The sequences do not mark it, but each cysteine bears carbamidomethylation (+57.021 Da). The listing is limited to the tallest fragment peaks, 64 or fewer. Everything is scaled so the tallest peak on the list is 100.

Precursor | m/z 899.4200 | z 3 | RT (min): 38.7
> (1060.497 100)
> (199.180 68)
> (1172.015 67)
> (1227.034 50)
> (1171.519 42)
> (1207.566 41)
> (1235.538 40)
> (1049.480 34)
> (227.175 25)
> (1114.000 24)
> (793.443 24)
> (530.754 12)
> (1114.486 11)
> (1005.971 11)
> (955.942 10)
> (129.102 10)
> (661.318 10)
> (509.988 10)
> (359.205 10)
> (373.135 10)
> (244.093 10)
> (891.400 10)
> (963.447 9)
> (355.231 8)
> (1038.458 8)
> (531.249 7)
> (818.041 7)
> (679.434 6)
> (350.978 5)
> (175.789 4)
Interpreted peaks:
359.205	y3 +PSR
661.318	y6 +SSQ
963.447	y9 +SSQ
1060.497	y10 +P
530.754	y10++
1207.566	y11 +F
891.400	y16++
1005.971	y18++ +TQ
1049.480	y19++ +S
1114.000	y20++ +E
1171.519	y21++ +D
1235.538	y22++ +Q
227.175	b2 +II
355.231	b3 +Q
1227.034	y22-NH3++
199.180	a2
244.093	QD internal
373.135	QDE internal
1172.015	y21++ 13C
Best candidate: IIQDESTQEDAMKFPSSQSSQPSR
Estimated confidence: high
Modified residues: none; Molecular formula: C111H178N32O44S; Monoisotopic mass: 2695.2395 Da; Precursor mass error: -0.5 ppm; Matched intensity: 85%; Protein match: Zinc finger MYM-type protein 6 (ZMYM6, O95789); Precursor neutral mass: 2695.238 Da

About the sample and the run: Origin (species): Homo sapiens. The proteins had been digested by trypsin. Fragmentation was carried out by HCD.